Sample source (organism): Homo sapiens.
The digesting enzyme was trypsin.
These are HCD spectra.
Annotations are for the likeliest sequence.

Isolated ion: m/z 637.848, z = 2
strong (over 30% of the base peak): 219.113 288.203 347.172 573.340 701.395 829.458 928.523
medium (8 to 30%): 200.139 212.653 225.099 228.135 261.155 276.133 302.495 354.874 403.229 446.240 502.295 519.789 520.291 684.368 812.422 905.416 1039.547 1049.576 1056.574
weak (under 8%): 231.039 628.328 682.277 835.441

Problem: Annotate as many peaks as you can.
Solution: 288.203 [y(2)], 403.229 [y(3)], 502.295 [y(4)], 573.340 [y(5)], 701.395 [y(6)], 829.458 [y(7)], 928.523 [y(8)], 1056.574 [y(9)], 219.113 [b(2)], 347.172 [b(3)], 446.240 [b(4)], 684.368 [y(6)-17], 812.422 [y(7)-17], 1039.547 [y(9)-17], 519.789 [y(9)-18^2], 200.139 [internal QV-28], 228.135 [internal QV], 276.133 [internal FQ], 520.291 [y(9)-18^2 13C]

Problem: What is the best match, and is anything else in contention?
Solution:
1) AFQVQQAVDLR | 99%

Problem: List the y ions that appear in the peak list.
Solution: y2, y3, y4, y5, y6, y7, y8 and y9.